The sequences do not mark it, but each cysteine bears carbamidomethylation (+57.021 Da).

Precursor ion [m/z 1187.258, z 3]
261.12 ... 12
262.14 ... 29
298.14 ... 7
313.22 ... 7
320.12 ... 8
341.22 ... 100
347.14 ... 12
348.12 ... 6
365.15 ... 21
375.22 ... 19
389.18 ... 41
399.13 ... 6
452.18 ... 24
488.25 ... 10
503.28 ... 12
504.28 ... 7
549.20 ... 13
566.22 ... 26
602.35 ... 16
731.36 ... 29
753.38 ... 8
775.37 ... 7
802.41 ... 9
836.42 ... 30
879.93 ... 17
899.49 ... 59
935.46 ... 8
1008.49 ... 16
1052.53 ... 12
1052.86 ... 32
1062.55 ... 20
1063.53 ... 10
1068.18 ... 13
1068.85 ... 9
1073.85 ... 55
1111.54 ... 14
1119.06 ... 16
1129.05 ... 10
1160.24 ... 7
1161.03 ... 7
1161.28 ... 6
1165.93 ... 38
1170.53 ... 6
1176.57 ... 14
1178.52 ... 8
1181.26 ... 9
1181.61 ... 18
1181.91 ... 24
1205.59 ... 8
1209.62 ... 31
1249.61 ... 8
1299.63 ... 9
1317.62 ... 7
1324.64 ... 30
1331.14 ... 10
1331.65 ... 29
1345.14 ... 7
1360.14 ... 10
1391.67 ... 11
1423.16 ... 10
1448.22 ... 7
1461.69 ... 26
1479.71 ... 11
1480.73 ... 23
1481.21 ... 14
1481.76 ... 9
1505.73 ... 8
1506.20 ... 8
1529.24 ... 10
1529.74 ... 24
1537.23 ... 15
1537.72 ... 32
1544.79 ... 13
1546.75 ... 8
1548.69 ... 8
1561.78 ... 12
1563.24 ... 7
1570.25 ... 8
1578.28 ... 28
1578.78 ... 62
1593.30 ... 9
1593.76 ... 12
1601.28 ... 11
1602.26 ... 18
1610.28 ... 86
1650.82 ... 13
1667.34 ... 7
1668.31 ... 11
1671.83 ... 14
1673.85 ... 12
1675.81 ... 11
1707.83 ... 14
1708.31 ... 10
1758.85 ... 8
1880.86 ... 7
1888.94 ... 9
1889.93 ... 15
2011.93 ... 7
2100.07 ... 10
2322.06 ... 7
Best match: NLIPPAFRPLM[Oxidation]YDEQSPIHDFYPAEVQLDK - 0.99
PTMs: oxidation on M11 | Chemical formula: C164H243N39O48S | Theoretical neutral mass: 3558.7493 Da | Share of listed intensity explained: 57% | Source protein: 5'-3' exoribonuclease 1 (XRN1, P22147) | Species: Saccharomyces cerevisiae | Neutral mass: 3558.752 Da
Marked peaks: 261.12: int YP, 262.14: y2, 298.14: int PAE, 313.22: a3, 341.22: b3, 375.22: y3, 503.28: y4, 602.35: y5, 731.36: y12++, 836.42: y14++, 879.93: y15++, 899.49: y8, 935.46: y16-NH3++, 1008.49: y17++, 1062.55: y9, 1073.85: y27+++, 1111.54: y28+++, 1165.93: precursor-CH4SO+++, 1181.26: precursor-H2O+++, 1209.62: y10, 1249.61: b21++, 1317.62: y22-NH3++, 1324.64: y11, 1331.14: b22++, 1331.65: b22++ M+1, 1461.69: y12, 1479.71: b25++, 1529.24: b26++, 1529.74: b26++ M+1, 1544.79: b13, 1578.28: y27-CH4SO++, 1578.78: y27-CH4SO++ M+1, 1593.30: b27++, 1601.28: y27-H2O++, 1610.28: y27++, 1671.83: y14, 1673.85: b14, 1758.85: y15, 1888.94: b16, 1889.93: b16 M+1

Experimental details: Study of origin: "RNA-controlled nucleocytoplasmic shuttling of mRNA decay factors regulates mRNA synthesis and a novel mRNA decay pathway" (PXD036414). Taxonomy: Saccharomyces cerevisiae. Conditions of this sample: treatment: anti-FLAG pull-down (bait Xrn1-FLAG); extract: SDS-PAGE in-gel tryptic digest. The protease used was trypsin. Peptides were fragmented with HCD and the spectra were recorded on Q Exactive.